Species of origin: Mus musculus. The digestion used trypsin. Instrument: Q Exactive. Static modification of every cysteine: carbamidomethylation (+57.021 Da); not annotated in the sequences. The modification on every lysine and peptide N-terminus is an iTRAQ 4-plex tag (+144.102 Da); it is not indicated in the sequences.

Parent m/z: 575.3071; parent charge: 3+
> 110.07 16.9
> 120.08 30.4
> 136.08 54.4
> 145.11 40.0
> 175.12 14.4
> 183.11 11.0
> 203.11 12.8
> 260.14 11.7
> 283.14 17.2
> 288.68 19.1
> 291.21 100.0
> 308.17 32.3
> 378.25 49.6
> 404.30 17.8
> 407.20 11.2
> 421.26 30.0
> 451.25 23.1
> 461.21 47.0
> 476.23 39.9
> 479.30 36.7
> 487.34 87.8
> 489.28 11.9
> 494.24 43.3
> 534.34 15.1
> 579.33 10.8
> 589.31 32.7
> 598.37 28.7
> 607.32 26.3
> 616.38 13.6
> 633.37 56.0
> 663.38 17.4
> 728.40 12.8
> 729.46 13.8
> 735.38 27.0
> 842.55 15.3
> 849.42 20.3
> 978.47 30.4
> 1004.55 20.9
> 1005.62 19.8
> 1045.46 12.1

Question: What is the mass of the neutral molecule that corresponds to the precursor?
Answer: Neutral mass: 1722.899 Da; formula: (m/z − 1.00728) × 3.

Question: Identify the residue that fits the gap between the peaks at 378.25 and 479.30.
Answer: Gap: 101.05 | Match: threonine (T) | Residue mass: 101.05

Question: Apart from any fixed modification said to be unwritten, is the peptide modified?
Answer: None.

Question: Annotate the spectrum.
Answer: 120.08 [Imm-F], 145.11 [intact tag], 260.14 [b1], 288.68 [y4++], 291.21 [y1], 378.25 [y2], 407.20 [b2], 476.23 [b3-H2O], 479.30 [y3], 494.24 [b3], 579.33 [a4], 589.31 [b4-H2O], 607.32 [b4], 633.37 [y5], 735.38 [b5], 849.42 [b7], 978.47 [b8]

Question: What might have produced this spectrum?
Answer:
1. DFSIQGGELGPTSK - 99%

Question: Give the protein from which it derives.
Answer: Long-chain-fatty-acid--CoA ligase ACSBG2 (Acsbg2, Q2XU92), residues 634 to 647.